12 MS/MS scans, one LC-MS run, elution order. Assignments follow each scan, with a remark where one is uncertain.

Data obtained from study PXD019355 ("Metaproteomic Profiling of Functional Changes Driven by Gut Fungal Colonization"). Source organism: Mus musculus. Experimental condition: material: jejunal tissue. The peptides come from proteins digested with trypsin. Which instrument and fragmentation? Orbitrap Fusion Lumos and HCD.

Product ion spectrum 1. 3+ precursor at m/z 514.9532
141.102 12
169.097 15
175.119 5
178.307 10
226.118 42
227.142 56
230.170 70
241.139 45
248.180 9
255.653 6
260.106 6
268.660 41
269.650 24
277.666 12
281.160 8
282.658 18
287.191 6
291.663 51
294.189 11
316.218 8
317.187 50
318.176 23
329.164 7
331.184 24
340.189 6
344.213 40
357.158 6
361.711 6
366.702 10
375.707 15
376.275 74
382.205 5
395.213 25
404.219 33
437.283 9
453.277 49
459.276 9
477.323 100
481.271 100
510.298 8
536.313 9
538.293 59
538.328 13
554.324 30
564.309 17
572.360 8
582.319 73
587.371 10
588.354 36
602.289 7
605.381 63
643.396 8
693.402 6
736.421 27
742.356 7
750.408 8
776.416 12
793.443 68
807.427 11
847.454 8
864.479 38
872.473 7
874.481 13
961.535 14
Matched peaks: 376.28 (y1 +K(tmt)), 477.32 (y2 +T), 605.38 (y3 +Q), 736.42 (y4 +M), 793.44 (y5 +G), 864.48 (y6 +A), 961.54 (y7 +P), 287.19 (b1 +(tmt)-G), 344.21 (b2 +G), 481.27 (b3 +H), 241.14 (b3++), 582.32 (b4 +T), 291.66 (b4++), 340.19 (b5++ +P), 750.41 (b6 +A), 375.71 (b6++), 807.43 (b7 +G), 404.22 (b7++), 587.37 (y3-H2O), 588.35 (y3-NH3), 294.19 (y3-H2O++), 776.42 (y5-NH3), 847.45 (y6-NH3), 564.31 (b4-H2O), 282.66 (b4-H2O++), 331.18 (b5-H2O++), 366.70 (b6-H2O++), 395.21 (b7-H2O++), 316.22 (a2), 453.28 (a3), 554.32 (a4), 141.10 (int(PA-CO)), 169.10 (int(PA)), 226.12 (int(PAG)), 260.11 (int(MQ)), 357.16 (int(PAGM)), 230.17 (tag ion)
Sequence: (tmt)-GGHTPAGMQTK(tmt)
Conf.: 0.99
Calculated monoisotopic mass: 1541.8390 Da; Source protein: Diamine oxidase [copper-containing] (Aoc1, Q8JZQ5); Residues: 360-370; Neutral mass: 1541.838 Da; Order not shown by the fragments: none

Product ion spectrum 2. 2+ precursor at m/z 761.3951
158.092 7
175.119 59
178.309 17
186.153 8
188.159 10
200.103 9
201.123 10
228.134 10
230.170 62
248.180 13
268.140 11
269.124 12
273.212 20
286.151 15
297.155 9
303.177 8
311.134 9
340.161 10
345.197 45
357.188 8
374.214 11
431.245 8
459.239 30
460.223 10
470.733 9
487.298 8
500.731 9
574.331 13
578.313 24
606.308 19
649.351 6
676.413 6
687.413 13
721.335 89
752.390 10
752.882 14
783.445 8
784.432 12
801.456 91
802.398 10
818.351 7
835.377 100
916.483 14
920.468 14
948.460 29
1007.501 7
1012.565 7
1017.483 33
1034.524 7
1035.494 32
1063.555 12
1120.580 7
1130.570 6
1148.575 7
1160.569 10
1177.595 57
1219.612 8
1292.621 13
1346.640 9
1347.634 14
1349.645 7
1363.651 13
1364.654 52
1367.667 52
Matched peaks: 175.12 (y1 +R), 303.18 (y2 +Q), 374.21 (y3 +A), 487.30 (y4 +L), 574.33 (y5 +S), 687.41 (y6 +I), 801.46 (y7 +N), 916.48 (y8 +D), 1063.56 (y9 +F), 1177.60 (y10 +N), 345.20 (b1 +(tmt)-D), 459.24 (b2 +N), 606.31 (b3 +F), 721.34 (b4 +D), 835.38 (b5 +N), 948.46 (b6 +I), 1035.49 (b7 +S), 1148.58 (b8 +L), 1219.61 (b9 +A), 158.09 (y1-NH3), 286.15 (y2-NH3), 357.19 (y3-NH3), 783.45 (y7-H2O), 784.43 (y7-NH3), 1160.57 (y10-NH3), 818.35 (b5-NH3), 1017.48 (b7-H2O), 1130.57 (b8-H2O), 431.25 (a2), 578.31 (a3), 920.47 (a6), 1007.50 (a7), 1120.58 (a8), 752.39 (precursor-H2O++), 752.88 (precursor-NH3++), 200.10 (int(AQ)), 201.12 (int(IS)), 228.13 (int(NI)), 230.17 (tag ion)
Sequence: (tmt)-DNFDNISLAQR
Conf.: 0.99
Calculated monoisotopic mass: 1520.7786 Da; Neutral mass: 1520.776 Da; Order not shown by the fragments: none

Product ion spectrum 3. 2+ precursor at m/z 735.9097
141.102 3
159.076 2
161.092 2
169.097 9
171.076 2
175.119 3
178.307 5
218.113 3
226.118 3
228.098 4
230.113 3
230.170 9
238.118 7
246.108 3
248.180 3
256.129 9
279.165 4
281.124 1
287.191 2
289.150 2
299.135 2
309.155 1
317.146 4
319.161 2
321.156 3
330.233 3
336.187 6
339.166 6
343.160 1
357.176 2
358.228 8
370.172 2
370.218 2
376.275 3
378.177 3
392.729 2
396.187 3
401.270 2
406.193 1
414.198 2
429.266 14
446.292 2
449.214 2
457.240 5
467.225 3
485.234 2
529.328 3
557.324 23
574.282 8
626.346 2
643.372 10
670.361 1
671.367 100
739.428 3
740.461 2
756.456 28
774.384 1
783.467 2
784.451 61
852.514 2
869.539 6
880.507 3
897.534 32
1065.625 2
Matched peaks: 161.09 (y2 +AA), 218.11 (y3 +G), 319.16 (y4 +T), 406.19 (y5 +S), 574.28 (y7 +PA), 287.19 (b1 +(tmt)-G), 358.23 (b2 +A), 429.27 (b3 +A), 557.32 (b4 +Q), 671.37 (b5 +N), 784.45 (b6 +I), 897.53 (b7 +I), 1065.63 (b9 +PA), 880.51 (b7-NH3), 330.23 (a2), 401.27 (a3), 529.33 (a4), 643.37 (a5), 756.46 (a6), 869.54 (a7), 141.10 (int(PA-CO)), 159.08 (int(AS)), 169.10 (int(PA)), 228.10 (int(STG-H2O)), 230.11 (int(TGA)), 238.12 (int(PAS-H2O)), 246.11 (int(STG)), 256.13 (int(PAS)), 317.15 (int(ASTG)), 357.18 (int(PAST)), 414.20 (int(PASTG)), 485.23 (int(PASTGA)), 230.17 (tag ion)
Sequence: (tmt)-GAAQNIIPASTGAA
Conf.: 0.99
Calculated monoisotopic mass: 1469.8041 Da; Neutral mass: 1469.805 Da; Order not shown by the fragments: P8-A9

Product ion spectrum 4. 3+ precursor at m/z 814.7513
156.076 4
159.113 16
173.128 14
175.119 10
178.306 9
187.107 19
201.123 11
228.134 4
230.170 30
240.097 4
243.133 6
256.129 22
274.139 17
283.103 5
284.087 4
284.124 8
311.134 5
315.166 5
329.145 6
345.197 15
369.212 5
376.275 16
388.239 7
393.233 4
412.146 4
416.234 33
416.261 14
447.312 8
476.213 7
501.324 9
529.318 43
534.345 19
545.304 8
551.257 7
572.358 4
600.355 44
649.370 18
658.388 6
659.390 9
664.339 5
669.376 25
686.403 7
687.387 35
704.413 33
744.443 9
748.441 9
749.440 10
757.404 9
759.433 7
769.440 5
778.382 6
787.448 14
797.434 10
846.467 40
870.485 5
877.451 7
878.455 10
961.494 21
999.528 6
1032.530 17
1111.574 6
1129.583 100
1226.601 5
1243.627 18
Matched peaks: 376.28 (y1 +K(tmt)), 447.31 (y2 +A), 534.35 (y3 +S), 649.37 (y4 +D), 748.44 (y5 +V), 551.26 (b5), 664.34 (b6 +I), 778.38 (b7 +N), 877.45 (b8 +V), 230.17 (tag ion)
Sequence: LGEHNINVLEGNEQFVDSAK(tmt)
Conf.: 0.90
Calculated monoisotopic mass: 2441.2390 Da; Source protein: Anionic trypsin-2 (Prss2, P07146); Residues: 73-92; Neutral mass: 2441.232 Da; Order not shown by the fragments: L1-N5, L9-F15

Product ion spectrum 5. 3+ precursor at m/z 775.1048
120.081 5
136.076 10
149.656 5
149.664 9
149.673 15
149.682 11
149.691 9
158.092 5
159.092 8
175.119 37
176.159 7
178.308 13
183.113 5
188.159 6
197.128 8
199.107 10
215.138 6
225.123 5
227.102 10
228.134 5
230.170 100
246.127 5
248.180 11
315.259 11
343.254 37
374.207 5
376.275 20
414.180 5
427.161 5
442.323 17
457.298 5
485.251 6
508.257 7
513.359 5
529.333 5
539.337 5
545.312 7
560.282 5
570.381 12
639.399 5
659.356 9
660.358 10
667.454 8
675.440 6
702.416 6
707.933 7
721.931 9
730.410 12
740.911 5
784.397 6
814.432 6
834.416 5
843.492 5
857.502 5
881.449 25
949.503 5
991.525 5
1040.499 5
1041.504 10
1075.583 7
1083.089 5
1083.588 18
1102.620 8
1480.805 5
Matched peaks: 175.12 (y1 +R), 508.26 (y4 +FAD), 784.40 (y6 +LY), 881.45 (y7 +P), 1480.81 (y10 +QNK(tmt)), 740.91 (y10++), 343.25 (b1 +(tmt)-L), 442.32 (b2 +V), 570.38 (b3 +Q), 730.41 (b4 +C(cam)), 843.49 (b5 +I), 721.93 (b8++ +QNK(tmt)), 158.09 (y1-NH3), 315.26 (a1), 702.42 (a4), 374.21 (int(PLY)), 120.08 (imm. F), 136.08 (imm. Y), 230.17 (tag ion)
Sequence: (tmt)-LVQC(cam)IQNK(tmt)PLYFADR
Conf.: 0.99
Calculated monoisotopic mass: 2322.2924 Da; Source protein: Annexin A2 (Anxa2, P07356); Residues: 259-273; Neutral mass: 2322.293 Da; Order not shown by the fragments: Q6-K8, L10-Y11, F12-D14

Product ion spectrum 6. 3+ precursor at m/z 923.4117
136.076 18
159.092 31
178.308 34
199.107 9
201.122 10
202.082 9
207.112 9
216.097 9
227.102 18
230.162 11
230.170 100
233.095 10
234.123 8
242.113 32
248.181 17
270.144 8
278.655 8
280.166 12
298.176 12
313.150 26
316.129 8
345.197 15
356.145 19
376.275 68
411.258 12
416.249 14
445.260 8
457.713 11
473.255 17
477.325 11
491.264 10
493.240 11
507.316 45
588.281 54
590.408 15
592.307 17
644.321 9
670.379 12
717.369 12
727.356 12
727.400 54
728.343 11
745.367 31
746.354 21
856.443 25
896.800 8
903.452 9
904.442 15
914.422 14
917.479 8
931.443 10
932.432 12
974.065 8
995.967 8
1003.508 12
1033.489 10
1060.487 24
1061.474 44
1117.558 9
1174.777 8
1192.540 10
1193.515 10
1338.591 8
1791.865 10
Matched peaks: 376.28 (y1 +K(tmt)), 507.32 (y2 +M), 670.38 (y3 +Y), 727.40 (y4 +G), 856.44 (y5 +E), 1003.51 (y6 +F), 1117.56 (y7 +N), 345.20 (b1 +(tmt)-D), 473.26 (b2 +Q), 588.28 (b3 +N(deam)), 746.35 (b5 +GT), 932.43 (b6 +W), 1061.47 (b7 +E), 728.34 (b5-H2O), 914.42 (b6-H2O), 445.26 (a2), 202.08 (int(SN)), 316.13 (int(WE)), 136.08 (imm. Y), 159.09 (imm. W), 230.17 (tag ion)
Sequence: (tmt)-DQN(deam)GTWEMESNENFEGYMK(tmt)
Conf.: 0.80
Alternatives: (tmt)-DQNGTWEMESN(deam)ENFEGYMK(tmt) (confidence 0.05)
These differ only in where the modification sits.
Source protein: Retinol-binding protein 2 (Rbp2, Q08652); Residues: 4-22; Neutral mass: 2767.213 Da

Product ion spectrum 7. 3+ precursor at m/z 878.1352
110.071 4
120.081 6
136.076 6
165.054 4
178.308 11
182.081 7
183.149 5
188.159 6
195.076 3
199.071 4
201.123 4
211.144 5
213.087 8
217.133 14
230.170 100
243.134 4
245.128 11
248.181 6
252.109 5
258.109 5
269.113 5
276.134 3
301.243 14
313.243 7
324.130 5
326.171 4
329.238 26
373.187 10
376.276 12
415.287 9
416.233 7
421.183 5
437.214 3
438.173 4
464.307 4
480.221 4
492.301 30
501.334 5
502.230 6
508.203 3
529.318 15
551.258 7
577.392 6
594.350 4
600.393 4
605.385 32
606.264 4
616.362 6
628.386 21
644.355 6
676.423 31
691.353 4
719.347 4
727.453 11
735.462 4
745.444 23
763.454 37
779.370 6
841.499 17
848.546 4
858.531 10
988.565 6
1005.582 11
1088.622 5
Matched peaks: 182.08 (y1 +Y), 269.11 (y2 +S), 329.24 (b1 +(tmt)-V), 492.30 (b2 +Y), 605.39 (b3 +L), 676.42 (b4 +A), 763.45 (b5 +S), 1005.58 (b7 +LE), 508.20 (y4-H2O), 745.44 (b5-H2O), 858.53 (b6-H2O), 1088.62 (b8-H2O), 301.24 (a1), 464.31 (a2), 577.39 (a3), 735.46 (a5), 373.19 (int(PFQ)), 502.23 (int(PFQE)), 644.36 (int(DNGK(tmt))), 120.08 (imm. F), 136.08 (imm. Y), 230.17 (tag ion)
Sequence: (tmt)-VYLASLETLDNGK(tmt)PFQESY
Conf.: 0.90
Calculated monoisotopic mass: 2631.3838 Da; Source protein: Aldehyde dehydrogenase X, mitochondrial (Aldh1b1, Q9CZS1); Residues: 119-137; Neutral mass: 2631.384 Da; Order not shown by the fragments: L6-E7, T8-E17

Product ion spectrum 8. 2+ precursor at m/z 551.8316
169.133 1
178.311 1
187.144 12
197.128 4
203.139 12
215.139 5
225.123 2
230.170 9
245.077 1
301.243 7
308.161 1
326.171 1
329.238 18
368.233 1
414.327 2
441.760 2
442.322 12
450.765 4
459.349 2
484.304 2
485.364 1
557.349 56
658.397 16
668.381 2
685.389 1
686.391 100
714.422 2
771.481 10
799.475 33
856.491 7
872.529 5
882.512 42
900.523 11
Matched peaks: 203.14 (y2 +LA), 329.24 (b1 +(tmt)-V), 442.32 (b2 +L), 557.35 (b3 +D), 686.39 (b4 +E), 799.48 (b5 +L), 900.52 (b6 +T), 668.38 (b4-H2O), 882.51 (b6-H2O), 301.24 (a1), 414.33 (a2), 658.40 (a4), 771.48 (a5), 872.53 (a6), 187.14 (int(LT-CO)), 197.13 (int(LT-H2O)), 215.14 (int(LT)), 245.08 (int(DE)), 230.17 (tag ion)
Sequence: (tmt)-VLDELTLA
Conf.: 0.99
Calculated monoisotopic mass: 1101.6484 Da; Neutral mass: 1101.649 Da; Order not shown by the fragments: L7-A8

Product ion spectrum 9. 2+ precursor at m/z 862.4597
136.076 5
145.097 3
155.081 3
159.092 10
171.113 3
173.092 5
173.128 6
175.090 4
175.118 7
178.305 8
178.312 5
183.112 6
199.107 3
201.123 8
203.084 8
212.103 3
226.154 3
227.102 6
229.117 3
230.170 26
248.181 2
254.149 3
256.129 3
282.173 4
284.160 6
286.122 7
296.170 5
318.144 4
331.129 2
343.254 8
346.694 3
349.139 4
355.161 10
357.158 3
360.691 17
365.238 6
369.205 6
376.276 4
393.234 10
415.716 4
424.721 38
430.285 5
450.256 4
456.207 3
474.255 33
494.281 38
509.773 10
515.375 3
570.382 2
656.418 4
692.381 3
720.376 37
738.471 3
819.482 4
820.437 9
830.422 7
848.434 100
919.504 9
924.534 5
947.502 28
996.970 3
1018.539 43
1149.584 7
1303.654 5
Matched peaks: 393.23 (b1 +(tmt)-Y), 494.28 (b2 +T), 720.38 (b4 +PE), 848.43 (b5 +Q), 947.50 (b6 +V), 1018.54 (b7 +A), 1149.58 (b8 +M), 830.42 (b5-H2O), 1303.65 (b10-H2O), 365.24 (a1), 692.38 (a4), 820.44 (a5), 919.50 (a6), 145.10 (int(AT-CO)), 155.08 (int(AT-H2O)), 171.11 (int(VA)), 173.09 (int(AT)), 173.13 (int(TV-CO)), 175.09 (int(AM-CO)), 183.11 (int(TV-H2O)), 199.11 (int(TP)), 201.12 (int(TV)), 203.08 (int(AM)), 227.10 (int(PE)), 355.16 (int(PEQ)), 456.21 (int(TPEQ)), 136.08 (imm. Y), 230.17 (tag ion)
Sequence: (tmt)-YTPEQVAMATVTAL
Conf.: 0.99
Calculated monoisotopic mass: 1722.9065 Da; Source protein: Fructose-bisphosphate aldolase B (Aldob, Q91Y97); Residues: 244-257; Neutral mass: 1722.905 Da; Order not shown by the fragments: P3-E4, A9-L14

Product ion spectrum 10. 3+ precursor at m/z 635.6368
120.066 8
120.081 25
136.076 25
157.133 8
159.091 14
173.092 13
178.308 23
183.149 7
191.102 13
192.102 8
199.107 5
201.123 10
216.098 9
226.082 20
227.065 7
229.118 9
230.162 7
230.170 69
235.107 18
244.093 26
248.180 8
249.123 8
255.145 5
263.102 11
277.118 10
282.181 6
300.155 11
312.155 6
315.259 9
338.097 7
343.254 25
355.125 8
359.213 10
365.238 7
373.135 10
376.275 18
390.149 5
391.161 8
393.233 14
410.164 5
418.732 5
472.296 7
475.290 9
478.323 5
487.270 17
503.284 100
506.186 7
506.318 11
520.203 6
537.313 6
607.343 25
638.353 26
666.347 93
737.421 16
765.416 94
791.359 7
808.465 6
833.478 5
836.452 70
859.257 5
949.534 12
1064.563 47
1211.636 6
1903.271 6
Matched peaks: 120.07 (y1 +T), 191.10 (y2 +A), 343.25 (b1 +(tmt)-L), 503.28 (b2 +C(cam)), 666.35 (b3 +Y), 765.42 (b4 +V), 836.45 (b5 +A), 949.53 (b6 +L), 1064.56 (b7 +D), 1211.64 (b8 +F), 173.09 (y2-H2O), 315.26 (a1), 475.29 (a2), 638.35 (a3), 737.42 (a4), 201.12 (int(LD-CO)), 216.10 (int(EN-CO)), 226.08 (int(EN-H2O)), 229.12 (int(LD)), 235.11 (int(DF-CO)), 244.09 (int(EN)), 249.12 (int(FE-CO)), 263.10 (int(DF)), 277.12 (int(FE)), 300.16 (int(ALD)), 355.13 (int(ENE-H2O)), 373.14 (int(ENE)), 391.16 (int(FEN)), 506.19 (int(DFEN)), 520.20 (int(FENE)), 120.08 (imm. F), 136.08 (imm. Y), 230.17 (tag ion)
Sequence: (tmt)-LC(cam)YVALDFENEMAT
Conf.: 0.99
Calculated monoisotopic mass: 1903.8899 Da; Neutral mass: 1903.889 Da; Order not shown by the fragments: E9-M12

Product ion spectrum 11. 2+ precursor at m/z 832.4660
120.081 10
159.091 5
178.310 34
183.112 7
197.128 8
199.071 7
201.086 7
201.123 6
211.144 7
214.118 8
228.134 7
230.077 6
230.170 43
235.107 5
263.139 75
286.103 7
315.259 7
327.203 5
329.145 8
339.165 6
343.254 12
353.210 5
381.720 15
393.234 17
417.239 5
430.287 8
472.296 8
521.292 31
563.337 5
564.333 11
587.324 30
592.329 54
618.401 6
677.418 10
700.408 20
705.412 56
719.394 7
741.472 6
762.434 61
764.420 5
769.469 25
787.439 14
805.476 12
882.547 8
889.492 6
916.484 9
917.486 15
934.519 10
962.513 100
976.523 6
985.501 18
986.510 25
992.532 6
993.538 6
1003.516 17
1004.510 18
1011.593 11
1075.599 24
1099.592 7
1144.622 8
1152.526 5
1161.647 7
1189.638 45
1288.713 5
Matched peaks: 263.14 (y2 +PF), 393.23 (b1 +(tmt)-Y), 521.29 (b2 +Q), 592.33 (b3 +A), 705.41 (b4 +L), 762.43 (b5 +G), 962.51 (b7 +AE), 1075.60 (b8 +L), 1189.64 (b9 +N), 1288.71 (b10 +V), 564.33 (a3), 677.42 (a4), 934.52 (a7), 1161.65 (a9), 201.09 (int(AE)), 211.14 (int(LP)), 214.12 (int(NV)), 228.13 (int(LN)), 327.20 (int(LNV)), 120.08 (imm. F), 230.17 (tag ion)
Sequence: (tmt)-YQALGAELNVLPF
Conf.: 0.99
Calculated monoisotopic mass: 1662.9184 Da; Source protein: Cytosolic 10-formyltetrahydrofolate dehydrogenase (Aldh1l1, Q8R0Y6); Residues: 73-85; Neutral mass: 1662.917 Da; Order not shown by the fragments: A6-E7, P12-F13

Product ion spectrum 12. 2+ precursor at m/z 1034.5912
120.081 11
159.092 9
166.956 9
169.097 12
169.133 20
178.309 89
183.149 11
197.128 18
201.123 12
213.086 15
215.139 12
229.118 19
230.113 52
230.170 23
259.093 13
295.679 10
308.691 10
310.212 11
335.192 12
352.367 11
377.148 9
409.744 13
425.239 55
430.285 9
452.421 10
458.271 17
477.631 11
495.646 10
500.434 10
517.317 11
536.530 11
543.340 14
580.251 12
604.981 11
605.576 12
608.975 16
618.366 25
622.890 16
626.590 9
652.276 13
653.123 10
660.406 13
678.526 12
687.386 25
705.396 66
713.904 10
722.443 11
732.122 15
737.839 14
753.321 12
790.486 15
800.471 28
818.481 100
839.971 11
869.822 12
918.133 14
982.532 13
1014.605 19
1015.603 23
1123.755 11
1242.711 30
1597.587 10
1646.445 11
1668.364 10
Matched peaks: 230.11 (y2 +PN), 430.29 (b2 +(tmt)-SI), 517.32 (b3 +S), 618.37 (b4 +T), 705.40 (b5 +S), 818.48 (b6 +L), 1014.61 (b8 +PV), 1242.71 (b10 +LD), 213.09 (y2-NH3), 687.39 (b5-H2O), 800.47 (b6-H2O), 790.49 (a6), 310.21 (int(LPV)), 425.24 (int(PVLD)), 230.17 (tag ion), 1015.60 (b8 13C)
Sequence: (tmt)-SISTSLPVLDLIDAIAPN
Conf.: 0.90
Calculated monoisotopic mass: 2067.1666 Da; Source protein: Plastin-1 (Pls1, Q3V0K9); Residues: 547-564; Neutral mass: 2067.168 Da; Order not shown by the fragments: S1-I2, P7-V8, L9-D10, L11-A16, P17-N18